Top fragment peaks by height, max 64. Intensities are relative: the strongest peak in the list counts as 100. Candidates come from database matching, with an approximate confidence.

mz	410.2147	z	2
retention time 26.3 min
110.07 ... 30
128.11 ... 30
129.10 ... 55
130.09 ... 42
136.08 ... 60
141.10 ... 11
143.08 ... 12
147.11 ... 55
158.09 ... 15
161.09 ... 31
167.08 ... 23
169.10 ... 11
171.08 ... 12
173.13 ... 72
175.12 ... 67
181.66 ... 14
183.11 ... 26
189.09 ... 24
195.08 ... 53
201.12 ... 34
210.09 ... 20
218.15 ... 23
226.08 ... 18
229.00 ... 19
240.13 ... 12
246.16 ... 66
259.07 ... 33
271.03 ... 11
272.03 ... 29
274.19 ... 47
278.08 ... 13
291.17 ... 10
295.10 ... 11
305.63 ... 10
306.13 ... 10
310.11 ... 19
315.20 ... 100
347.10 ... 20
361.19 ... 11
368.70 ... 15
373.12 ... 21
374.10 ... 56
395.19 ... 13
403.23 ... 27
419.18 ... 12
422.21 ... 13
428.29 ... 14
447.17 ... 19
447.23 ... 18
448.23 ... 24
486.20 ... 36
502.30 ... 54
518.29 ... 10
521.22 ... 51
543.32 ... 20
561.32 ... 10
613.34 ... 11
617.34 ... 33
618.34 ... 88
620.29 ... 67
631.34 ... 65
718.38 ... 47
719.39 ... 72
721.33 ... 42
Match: TSEVEVR (prob. 0.99)
Mods: none
Chemical formula: C33H58N10O14
Calculated monoisotopic mass: 818.4134 Da
Intensity explained: 20%
Backbone bonds with an ion: 6 of 6
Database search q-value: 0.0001
Taxon: Mycobacterium tuberculosis
Ion assignments: 175.12 (y1), 274.19 (y2), 403.23 (y3), 502.30 (y4), 631.34 (y5), 718.38 (y6), 189.09 (b2), 158.09 (y1-17), 613.34 (y5-18), 171.08 (b2-18), 161.09 (a2)

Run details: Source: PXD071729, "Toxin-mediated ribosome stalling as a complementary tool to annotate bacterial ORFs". Sample organism: Mycobacterium tuberculosis H37Rv. Proteins were proteolysed with trypsin. Instrument | Orbitrap Eclipse.